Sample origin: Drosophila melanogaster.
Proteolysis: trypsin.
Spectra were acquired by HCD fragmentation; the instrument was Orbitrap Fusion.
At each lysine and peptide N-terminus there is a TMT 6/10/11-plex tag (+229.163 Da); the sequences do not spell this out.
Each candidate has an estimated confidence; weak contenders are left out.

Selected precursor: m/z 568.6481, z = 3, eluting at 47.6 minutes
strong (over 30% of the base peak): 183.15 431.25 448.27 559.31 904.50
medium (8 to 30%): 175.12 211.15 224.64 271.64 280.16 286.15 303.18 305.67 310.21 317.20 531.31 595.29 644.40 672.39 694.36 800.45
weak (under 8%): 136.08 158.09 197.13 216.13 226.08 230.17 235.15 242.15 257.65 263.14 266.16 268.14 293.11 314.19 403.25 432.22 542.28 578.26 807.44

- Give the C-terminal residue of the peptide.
  Arginine [R].

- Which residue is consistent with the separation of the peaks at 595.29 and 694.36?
  The two peaks differ by 99.07; this matches valine (V), residue mass 99.07.

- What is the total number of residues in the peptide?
  It contains 12 residues.

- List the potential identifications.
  {"SNQLQPIVYEQR": 0.99}

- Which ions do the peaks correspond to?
  559.31: b3
183.15: int(PI-28)
431.25: b2
904.50: y7
303.18: y2
531.31: a3
672.39: b4
211.15: int(PI)
694.36: y5
595.29: y4
175.12: y1
310.21: int(PIV)
317.20: b1
800.45: b5
644.40: a4
286.15: y2-17
542.28: b3-17
807.44: y6
230.17: intact tag
432.22: y3
158.09: y1-17
235.15: int(VY-28)
242.15: int(QL)
136.08: immonium Y
263.14: int(VY)
403.25: a2
578.26: y4-17
293.11: int(YE)